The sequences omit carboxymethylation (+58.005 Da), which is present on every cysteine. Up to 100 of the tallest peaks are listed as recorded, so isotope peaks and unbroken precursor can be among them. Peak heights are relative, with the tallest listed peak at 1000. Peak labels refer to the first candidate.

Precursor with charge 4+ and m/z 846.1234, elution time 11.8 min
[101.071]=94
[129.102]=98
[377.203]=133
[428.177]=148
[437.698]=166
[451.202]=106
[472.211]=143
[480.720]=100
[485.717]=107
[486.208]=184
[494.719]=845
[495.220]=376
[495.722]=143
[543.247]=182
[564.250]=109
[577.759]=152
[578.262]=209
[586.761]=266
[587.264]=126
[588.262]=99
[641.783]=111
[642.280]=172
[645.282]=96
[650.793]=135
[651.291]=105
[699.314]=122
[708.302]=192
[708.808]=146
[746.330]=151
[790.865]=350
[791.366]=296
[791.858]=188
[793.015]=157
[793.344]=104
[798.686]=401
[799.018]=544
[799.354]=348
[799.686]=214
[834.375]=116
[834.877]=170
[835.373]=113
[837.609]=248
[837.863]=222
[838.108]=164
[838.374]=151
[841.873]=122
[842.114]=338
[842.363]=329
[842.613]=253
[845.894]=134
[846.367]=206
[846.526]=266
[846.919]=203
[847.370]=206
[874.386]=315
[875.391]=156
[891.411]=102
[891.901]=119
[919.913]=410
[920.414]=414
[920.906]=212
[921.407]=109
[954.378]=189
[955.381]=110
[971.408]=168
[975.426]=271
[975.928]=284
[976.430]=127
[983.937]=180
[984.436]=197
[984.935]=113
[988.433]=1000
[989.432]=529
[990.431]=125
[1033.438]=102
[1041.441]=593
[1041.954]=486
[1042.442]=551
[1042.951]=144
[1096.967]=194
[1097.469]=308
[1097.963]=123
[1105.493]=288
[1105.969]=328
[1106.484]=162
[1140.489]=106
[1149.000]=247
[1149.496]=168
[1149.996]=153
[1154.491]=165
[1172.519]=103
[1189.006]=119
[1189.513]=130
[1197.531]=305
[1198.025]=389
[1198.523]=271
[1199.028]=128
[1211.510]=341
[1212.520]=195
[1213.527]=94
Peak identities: y3 (377.203), y8 (954.378), y10 (1154.491), y10++ (577.759), y11 (1211.510), y15++ (790.865), y16++ (834.375), y17++ (891.411), y18++ (919.913), y19++ (983.937), y20++ (1041.441), y21++ (1105.493), y22++ (1149.000), y23++ (1197.531), y23+++ (798.686), b5 (451.202), b7 (645.282), b8 (746.330), b9 (874.386), b9++ (437.698), b10 (988.433), b10++ (494.719), b11++ (543.247), b12 (1172.519), b12++ (586.761), b13++ (650.793), b14++ (708.302), y1-H2O (129.102), y19-NH3++ (975.426), y21-NH3++ (1096.967), y23-NH3++ (1189.006), b10-NH3 (971.408), b10-H2O++ (485.717), b10-NH3++ (486.208), b13-H2O++ (641.783), b13-NH3++ (642.280), b23-NH3++ (1105.969), precursor-NH3++++ (841.873), int PSQD (428.177), imm. Q (101.071), b10++ iso1 (495.220), b10++ iso2 (495.722), y10++ iso1 (578.262), b12++ iso1 (587.264), b13++ iso1 (651.291), b14++ iso1 (708.808), y15++ iso1 (791.366), y23+++ iso1 (799.018), y23+++ iso2 (799.354), y23+++ iso3 (799.686), y16++ iso1 (834.877), y16++ iso2 (835.373), b9 iso1 (875.391), y18++ iso1 (920.414), y8 iso1 (955.381), y19-NH3++ iso1 (975.928), y19-NH3++ iso2 (976.430), y19++ iso1 (984.436), y19++ iso2 (984.935), b10 iso1 (989.432), b10 iso2 (990.431), y21-NH3++ iso1 (1097.469), y21-NH3++ iso2 (1097.963), y22++ iso1 (1149.496), y22++ iso2 (1149.996), y23-NH3++ iso1 (1189.513), y23++ iso1 (1198.025), y23++ iso2 (1198.523), y23++ iso3 (1199.028), y11 iso1 (1212.520), y11 iso2 (1213.527)
Best hit: GGQAHHGTQNPSQDQGNSPSGKGLSSQCSNTEK 99%
Mods: only the fixed ones | Formula: C132H209N47O56S | Calculated monoisotopic mass: 3380.4672 Da | Error: -0.8 ppm | Matched intensity: 74% | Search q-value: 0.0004 | Species: Homo sapiens | Measured neutral mass: 3380.464 Da

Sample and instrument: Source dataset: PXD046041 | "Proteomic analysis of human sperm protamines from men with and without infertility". This one is from Homo sapiens. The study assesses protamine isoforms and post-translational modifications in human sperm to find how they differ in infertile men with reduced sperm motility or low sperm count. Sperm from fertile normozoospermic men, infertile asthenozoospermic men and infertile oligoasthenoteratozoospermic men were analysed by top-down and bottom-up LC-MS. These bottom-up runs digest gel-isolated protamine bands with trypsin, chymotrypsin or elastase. Sample details: material: sperm; extract: acid-extracted protamines, gel bands of protamine 1 and 2. For digestion, trypsin was used. Instrument = Orbitrap Fusion Lumos.